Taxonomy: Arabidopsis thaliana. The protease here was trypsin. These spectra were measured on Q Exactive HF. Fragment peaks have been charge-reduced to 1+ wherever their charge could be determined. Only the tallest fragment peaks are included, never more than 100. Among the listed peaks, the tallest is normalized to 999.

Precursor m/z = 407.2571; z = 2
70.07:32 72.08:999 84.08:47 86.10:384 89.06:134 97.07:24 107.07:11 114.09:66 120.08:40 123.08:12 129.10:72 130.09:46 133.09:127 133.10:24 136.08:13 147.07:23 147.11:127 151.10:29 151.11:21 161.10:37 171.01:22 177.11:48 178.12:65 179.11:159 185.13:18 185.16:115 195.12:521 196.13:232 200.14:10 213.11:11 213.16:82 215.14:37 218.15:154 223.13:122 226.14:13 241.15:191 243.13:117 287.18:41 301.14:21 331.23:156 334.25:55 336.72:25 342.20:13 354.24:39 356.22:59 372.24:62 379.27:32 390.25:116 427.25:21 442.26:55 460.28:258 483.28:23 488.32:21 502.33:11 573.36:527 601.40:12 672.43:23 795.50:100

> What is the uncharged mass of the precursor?
812.500 Da, the result of (m/z minus 1.00728) times 2.

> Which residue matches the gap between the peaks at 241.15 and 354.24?
Between the peaks lies a gap of 113.09, matching leucine or isoleucine (L/I), for which the residue mass is 113.08.

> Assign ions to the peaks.
72.08: immonium V, 84.08: immonium K-NH3, 86.10: immonium L/I, 114.09: a1, 129.10: y1-H2O, 130.09: y1-NH3, 147.11: y1, 185.13: int. LA, 200.14: y2-H2O, 213.16: a2, 215.14: int. LE-CO, 218.15: y2, 241.15: b2, 243.13: int. LE, 287.18: y5²⁺, 331.23: y3, 336.72: y6²⁺, 342.20: int. VLE, 354.24: b3, 356.22: int. LEL, 427.25: int. LELA, 442.26: y4-H2O, 460.28: y4, 483.28: b4, 573.36: y5, 672.43: y6

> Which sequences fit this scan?
(+27.99)-IVLELAK, 85%

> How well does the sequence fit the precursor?
The error is -1.4 ppm, given a calculated m/z of 407.2577.

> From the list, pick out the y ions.
y1, y2, y3, y4, y5 and y6.

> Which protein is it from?
Dynamin-2A (DRP2A, Q9SE83), residues 416 to 422; number of other genes with the same peptide: 4.